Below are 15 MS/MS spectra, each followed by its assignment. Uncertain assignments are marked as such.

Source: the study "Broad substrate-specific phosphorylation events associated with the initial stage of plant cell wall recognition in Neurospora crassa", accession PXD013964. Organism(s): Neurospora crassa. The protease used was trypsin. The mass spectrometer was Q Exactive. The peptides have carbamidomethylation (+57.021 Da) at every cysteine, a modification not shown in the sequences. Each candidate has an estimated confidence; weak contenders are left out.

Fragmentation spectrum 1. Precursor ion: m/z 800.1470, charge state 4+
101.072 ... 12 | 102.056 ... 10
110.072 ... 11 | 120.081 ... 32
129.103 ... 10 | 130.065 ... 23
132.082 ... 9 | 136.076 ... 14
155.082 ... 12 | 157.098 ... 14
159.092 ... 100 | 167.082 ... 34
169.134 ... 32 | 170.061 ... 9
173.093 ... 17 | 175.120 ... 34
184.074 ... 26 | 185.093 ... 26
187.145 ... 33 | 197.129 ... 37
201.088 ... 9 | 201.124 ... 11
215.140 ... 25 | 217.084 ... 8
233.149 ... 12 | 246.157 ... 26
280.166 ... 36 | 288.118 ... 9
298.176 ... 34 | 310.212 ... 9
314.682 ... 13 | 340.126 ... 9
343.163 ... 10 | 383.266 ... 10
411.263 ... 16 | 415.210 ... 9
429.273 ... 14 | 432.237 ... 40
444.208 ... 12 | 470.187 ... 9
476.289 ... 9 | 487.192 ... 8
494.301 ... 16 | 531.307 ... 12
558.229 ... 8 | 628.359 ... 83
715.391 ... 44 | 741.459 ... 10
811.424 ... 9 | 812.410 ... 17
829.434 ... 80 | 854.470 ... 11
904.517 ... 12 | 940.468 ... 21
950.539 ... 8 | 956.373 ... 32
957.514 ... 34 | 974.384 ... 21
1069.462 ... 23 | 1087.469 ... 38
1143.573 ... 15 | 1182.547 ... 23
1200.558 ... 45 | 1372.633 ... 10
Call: no confident match

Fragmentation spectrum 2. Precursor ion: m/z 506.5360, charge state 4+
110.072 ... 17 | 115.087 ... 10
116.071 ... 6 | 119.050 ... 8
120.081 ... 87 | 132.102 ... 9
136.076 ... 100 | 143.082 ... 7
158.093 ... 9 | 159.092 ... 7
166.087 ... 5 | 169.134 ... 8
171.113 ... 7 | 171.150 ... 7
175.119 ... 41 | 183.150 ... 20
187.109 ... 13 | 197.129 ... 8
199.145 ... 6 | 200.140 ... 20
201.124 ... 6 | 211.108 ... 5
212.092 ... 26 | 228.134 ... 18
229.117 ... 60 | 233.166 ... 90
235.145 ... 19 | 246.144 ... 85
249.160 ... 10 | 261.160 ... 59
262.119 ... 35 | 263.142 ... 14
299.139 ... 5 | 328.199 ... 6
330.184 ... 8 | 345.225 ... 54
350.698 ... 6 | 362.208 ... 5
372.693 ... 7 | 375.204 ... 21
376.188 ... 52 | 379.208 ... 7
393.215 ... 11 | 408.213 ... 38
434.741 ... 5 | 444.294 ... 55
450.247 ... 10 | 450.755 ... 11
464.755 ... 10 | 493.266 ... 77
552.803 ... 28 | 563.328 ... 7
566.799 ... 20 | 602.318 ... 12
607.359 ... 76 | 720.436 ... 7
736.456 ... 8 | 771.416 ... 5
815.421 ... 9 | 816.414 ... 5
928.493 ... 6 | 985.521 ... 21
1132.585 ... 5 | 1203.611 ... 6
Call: unknown

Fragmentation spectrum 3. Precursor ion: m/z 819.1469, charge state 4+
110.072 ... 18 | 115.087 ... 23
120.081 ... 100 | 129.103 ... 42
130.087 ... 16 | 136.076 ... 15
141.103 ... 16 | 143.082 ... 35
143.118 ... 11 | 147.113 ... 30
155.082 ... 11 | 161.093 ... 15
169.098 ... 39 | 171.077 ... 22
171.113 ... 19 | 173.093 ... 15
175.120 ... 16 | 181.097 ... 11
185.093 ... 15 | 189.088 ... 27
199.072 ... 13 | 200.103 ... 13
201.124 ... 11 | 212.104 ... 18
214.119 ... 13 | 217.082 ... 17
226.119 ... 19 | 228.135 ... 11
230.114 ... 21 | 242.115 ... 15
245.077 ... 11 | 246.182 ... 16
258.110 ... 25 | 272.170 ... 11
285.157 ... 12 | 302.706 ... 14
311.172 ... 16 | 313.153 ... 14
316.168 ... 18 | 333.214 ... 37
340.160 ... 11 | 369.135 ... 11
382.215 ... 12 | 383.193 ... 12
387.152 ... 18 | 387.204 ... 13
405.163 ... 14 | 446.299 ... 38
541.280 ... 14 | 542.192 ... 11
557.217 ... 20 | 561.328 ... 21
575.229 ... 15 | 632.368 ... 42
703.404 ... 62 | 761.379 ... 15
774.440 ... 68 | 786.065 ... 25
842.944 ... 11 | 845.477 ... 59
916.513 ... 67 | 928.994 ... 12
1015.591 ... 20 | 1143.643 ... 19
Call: none found

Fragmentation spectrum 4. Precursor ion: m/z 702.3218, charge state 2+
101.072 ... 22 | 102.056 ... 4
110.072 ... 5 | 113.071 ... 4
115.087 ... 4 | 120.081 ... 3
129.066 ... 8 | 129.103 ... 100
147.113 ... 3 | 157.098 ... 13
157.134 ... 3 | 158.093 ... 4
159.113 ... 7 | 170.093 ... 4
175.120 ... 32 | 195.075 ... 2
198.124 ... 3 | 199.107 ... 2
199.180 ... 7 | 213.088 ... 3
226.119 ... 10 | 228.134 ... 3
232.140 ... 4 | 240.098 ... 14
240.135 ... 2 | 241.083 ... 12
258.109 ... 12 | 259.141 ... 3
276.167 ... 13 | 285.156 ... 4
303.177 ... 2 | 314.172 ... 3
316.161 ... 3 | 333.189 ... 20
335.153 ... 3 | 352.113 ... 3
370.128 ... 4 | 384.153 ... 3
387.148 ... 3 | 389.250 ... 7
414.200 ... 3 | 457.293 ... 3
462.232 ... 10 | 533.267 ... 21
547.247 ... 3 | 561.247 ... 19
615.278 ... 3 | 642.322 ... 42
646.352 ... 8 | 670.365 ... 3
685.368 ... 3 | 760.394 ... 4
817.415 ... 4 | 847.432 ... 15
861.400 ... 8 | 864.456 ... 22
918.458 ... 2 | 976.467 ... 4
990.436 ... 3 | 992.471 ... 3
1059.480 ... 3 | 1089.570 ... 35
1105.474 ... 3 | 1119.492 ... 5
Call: unidentified

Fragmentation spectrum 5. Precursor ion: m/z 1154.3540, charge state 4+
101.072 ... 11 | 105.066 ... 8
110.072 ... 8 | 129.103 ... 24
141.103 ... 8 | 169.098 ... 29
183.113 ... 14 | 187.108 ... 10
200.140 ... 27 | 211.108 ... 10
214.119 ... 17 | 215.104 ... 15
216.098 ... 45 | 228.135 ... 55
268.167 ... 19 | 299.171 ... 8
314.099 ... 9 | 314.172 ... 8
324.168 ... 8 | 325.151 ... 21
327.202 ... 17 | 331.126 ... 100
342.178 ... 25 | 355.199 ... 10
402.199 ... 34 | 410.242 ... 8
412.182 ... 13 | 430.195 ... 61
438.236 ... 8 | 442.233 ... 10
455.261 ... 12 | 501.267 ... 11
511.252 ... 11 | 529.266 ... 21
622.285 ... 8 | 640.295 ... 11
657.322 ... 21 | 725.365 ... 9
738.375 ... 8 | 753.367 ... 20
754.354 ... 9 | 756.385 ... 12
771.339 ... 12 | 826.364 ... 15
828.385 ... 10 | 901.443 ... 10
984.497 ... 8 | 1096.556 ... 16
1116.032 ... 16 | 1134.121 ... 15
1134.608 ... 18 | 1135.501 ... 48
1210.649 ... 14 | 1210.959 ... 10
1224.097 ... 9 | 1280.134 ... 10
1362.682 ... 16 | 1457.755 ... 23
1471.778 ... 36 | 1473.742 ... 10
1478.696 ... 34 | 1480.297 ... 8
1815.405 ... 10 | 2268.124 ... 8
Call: unassigned

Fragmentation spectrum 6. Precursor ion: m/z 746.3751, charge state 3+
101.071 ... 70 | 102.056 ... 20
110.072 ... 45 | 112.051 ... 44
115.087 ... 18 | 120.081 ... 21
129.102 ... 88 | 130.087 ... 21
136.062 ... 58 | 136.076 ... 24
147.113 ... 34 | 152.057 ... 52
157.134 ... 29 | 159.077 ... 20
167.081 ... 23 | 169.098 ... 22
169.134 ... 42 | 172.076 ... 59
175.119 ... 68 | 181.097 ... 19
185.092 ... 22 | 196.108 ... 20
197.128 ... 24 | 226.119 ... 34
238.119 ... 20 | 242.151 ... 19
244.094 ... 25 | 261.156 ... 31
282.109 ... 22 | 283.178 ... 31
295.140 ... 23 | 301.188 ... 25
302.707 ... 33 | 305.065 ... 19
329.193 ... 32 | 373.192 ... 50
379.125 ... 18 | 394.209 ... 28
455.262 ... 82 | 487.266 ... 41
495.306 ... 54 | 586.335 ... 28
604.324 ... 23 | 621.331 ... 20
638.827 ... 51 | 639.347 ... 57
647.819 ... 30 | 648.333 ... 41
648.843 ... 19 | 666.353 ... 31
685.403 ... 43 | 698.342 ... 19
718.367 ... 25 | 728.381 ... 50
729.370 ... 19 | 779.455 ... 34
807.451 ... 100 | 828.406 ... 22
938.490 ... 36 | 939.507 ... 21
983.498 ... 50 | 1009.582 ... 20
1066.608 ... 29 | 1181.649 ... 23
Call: unassigned

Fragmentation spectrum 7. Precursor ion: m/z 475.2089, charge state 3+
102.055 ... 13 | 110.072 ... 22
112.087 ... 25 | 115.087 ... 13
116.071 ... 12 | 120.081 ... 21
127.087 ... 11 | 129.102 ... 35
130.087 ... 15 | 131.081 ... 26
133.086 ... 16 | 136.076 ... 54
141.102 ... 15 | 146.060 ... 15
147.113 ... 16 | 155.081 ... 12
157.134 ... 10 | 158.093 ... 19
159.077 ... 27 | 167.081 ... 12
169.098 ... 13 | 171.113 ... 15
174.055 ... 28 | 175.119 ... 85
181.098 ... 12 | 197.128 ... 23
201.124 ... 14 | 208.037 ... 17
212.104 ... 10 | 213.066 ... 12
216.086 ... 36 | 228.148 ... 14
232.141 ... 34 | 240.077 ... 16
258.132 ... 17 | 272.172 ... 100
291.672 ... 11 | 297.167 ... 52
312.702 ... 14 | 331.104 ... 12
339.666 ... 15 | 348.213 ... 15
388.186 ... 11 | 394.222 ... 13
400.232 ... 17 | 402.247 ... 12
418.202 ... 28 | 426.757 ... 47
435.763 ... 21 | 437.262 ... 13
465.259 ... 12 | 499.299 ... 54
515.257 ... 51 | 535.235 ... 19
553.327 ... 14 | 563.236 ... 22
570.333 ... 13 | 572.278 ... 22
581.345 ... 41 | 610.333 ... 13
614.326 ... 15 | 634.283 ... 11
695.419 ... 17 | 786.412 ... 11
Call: none found

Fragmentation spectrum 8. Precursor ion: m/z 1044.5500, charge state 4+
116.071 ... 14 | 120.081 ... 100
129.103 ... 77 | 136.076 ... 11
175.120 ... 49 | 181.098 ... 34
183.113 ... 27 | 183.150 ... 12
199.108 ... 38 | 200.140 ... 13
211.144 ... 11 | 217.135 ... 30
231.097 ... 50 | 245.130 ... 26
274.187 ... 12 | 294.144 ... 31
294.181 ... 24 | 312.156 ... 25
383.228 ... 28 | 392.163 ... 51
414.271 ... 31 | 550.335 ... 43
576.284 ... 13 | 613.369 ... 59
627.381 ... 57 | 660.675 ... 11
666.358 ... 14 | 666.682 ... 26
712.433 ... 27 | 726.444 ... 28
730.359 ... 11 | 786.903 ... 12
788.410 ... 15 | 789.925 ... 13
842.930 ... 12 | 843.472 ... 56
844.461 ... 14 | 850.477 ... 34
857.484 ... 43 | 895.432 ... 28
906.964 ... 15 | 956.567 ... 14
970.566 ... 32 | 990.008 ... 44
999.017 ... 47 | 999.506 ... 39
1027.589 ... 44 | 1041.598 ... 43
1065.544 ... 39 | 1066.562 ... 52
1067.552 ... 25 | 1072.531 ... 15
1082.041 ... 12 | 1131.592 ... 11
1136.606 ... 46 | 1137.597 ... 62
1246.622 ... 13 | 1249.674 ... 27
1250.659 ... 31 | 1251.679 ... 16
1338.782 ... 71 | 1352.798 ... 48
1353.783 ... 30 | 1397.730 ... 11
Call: unidentified

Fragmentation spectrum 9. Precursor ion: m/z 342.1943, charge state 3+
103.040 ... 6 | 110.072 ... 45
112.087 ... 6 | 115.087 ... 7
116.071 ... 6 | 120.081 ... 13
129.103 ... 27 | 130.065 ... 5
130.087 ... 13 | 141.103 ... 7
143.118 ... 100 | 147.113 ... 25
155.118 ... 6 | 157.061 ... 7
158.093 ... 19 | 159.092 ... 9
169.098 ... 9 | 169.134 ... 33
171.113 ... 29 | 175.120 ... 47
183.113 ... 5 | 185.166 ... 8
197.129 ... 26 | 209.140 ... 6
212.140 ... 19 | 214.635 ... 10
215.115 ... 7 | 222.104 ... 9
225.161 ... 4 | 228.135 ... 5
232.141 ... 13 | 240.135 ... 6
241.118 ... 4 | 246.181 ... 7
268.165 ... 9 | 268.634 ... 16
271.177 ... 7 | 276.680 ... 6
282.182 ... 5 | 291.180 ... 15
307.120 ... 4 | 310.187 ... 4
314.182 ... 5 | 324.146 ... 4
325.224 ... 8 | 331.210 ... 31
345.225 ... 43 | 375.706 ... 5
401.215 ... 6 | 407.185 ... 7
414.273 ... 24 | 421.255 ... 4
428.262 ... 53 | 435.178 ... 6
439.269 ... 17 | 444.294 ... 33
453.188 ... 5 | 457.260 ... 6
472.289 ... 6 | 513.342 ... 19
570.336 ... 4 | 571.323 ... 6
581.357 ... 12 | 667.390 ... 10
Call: KEWHVGIR
ID confidence: highly likely
Close rivals: none
Calculated monoisotopic mass: 1023.5614 Da | Precursor mass error: -0.3 ppm
Assigned peaks: 175.120 [y1] | 110.072 [immonium H] | 345.225 [y3] | 444.294 [y4] | 158.093 [y1-NH3] | 291.180 [y5²⁺] | 581.357 [y5] | 159.092 [immonium W] | 271.177 [y2-NH3] | 112.087 [immonium R-NH3] | 435.178 [int. EWH-H2O] | 240.135 [b2-H2O] | 375.706 [y6-NH3²⁺] | 453.188 [int. EWH] | 241.118 [b2-NH3]

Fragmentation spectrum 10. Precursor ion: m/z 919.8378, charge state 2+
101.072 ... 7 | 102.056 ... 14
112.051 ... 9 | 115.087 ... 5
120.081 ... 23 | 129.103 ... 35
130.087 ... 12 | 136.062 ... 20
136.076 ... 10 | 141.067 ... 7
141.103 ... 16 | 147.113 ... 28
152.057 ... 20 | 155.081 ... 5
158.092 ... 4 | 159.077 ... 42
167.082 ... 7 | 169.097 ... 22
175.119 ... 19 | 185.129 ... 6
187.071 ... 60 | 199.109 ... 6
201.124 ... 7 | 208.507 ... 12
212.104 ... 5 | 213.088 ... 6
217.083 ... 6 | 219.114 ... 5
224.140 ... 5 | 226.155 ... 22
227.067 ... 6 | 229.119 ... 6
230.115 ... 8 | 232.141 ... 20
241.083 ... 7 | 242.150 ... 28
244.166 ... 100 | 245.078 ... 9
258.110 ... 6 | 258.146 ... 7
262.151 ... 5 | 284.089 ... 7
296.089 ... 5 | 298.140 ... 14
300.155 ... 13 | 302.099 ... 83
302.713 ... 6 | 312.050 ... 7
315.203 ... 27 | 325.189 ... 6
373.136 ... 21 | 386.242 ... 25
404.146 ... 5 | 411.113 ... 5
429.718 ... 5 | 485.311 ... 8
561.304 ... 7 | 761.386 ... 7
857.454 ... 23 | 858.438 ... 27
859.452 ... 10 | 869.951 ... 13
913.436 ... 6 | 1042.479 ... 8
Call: unassigned

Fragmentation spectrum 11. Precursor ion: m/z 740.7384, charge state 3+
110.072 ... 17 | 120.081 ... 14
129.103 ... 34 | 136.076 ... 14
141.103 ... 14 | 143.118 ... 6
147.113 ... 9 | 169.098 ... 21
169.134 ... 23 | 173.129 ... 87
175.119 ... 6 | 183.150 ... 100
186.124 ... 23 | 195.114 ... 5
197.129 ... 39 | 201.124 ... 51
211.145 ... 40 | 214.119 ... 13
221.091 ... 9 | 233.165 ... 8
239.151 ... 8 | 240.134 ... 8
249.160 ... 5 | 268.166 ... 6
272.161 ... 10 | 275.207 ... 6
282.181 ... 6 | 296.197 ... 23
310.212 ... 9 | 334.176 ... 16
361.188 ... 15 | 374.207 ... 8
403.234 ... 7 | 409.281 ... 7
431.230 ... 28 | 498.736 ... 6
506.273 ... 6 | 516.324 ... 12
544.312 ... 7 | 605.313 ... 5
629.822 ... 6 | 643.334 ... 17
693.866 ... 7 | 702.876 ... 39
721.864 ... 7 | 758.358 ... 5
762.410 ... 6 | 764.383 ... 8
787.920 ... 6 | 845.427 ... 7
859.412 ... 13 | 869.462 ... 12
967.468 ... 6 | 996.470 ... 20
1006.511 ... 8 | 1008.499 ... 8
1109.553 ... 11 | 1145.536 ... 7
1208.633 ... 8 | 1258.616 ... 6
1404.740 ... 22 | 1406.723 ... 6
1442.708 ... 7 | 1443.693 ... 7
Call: unknown

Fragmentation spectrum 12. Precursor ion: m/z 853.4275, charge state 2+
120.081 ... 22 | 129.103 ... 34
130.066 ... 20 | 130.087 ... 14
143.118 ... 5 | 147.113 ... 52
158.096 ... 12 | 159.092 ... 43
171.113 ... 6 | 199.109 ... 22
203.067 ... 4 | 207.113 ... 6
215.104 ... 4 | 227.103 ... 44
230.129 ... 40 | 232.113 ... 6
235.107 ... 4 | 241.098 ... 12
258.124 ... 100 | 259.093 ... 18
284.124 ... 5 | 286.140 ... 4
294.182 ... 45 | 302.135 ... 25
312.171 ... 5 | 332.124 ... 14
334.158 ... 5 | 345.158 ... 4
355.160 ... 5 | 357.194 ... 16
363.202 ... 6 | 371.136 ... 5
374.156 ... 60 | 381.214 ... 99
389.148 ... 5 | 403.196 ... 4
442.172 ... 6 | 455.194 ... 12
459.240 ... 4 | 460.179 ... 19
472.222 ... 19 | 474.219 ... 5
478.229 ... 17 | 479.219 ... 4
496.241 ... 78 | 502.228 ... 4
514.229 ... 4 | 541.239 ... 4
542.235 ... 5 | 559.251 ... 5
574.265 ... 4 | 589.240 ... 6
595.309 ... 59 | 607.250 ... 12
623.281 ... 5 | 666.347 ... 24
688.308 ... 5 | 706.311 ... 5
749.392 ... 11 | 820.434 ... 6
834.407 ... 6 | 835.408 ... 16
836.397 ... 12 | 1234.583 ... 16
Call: no peptide assigned

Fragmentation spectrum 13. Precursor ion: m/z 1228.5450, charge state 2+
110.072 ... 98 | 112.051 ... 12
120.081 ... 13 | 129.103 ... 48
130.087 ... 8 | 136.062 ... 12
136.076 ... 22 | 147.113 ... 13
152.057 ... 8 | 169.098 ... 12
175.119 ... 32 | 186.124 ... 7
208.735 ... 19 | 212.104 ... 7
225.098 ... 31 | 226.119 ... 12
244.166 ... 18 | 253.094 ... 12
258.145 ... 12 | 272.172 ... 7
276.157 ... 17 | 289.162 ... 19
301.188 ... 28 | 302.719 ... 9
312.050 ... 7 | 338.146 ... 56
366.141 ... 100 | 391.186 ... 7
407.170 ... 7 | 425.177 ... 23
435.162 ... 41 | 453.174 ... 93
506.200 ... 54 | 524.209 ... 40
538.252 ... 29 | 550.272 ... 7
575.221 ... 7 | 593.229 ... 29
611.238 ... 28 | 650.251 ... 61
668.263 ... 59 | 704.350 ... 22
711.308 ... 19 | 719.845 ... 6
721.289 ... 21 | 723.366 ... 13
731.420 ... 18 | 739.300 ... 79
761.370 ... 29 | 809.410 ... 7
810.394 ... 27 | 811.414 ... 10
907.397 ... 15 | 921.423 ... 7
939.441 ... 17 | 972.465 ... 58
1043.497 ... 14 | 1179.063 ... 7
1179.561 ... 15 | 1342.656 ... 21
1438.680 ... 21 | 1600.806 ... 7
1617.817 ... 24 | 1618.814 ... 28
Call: no reliable match

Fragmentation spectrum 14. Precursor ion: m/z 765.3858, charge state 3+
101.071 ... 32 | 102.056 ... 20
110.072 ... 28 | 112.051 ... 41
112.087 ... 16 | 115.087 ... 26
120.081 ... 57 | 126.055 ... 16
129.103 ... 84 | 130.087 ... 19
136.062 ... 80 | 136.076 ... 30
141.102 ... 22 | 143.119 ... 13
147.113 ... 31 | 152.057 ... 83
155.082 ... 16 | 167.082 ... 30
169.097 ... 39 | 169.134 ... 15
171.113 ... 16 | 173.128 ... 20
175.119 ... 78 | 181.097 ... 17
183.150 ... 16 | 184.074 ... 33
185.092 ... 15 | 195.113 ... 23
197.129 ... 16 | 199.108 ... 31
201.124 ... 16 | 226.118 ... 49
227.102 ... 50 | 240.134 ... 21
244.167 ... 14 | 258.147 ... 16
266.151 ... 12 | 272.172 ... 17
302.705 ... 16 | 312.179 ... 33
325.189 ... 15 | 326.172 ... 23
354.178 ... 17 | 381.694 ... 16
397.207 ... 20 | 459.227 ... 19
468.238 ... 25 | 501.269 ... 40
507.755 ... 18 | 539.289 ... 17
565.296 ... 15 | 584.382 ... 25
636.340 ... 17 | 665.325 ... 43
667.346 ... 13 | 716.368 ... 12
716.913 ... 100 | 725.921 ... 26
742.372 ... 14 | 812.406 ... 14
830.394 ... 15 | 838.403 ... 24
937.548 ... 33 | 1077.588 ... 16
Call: unassigned

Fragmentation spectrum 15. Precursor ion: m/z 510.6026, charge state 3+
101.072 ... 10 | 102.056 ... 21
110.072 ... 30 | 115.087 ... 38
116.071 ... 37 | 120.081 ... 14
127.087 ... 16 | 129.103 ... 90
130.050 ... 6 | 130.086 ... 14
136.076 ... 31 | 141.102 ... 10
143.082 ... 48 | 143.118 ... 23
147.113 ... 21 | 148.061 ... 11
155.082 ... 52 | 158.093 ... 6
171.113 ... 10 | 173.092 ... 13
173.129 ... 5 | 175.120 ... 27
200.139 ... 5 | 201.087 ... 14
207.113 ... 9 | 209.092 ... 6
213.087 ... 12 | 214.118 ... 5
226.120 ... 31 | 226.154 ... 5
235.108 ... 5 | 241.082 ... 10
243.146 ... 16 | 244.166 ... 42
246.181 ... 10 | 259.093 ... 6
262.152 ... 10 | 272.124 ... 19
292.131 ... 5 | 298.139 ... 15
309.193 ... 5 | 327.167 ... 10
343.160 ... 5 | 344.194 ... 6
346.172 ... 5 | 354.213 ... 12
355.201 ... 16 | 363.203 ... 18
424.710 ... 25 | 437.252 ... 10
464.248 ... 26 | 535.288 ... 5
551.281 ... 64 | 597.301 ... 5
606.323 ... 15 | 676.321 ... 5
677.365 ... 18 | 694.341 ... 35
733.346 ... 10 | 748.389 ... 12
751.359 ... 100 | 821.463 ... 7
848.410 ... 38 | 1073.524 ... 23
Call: none found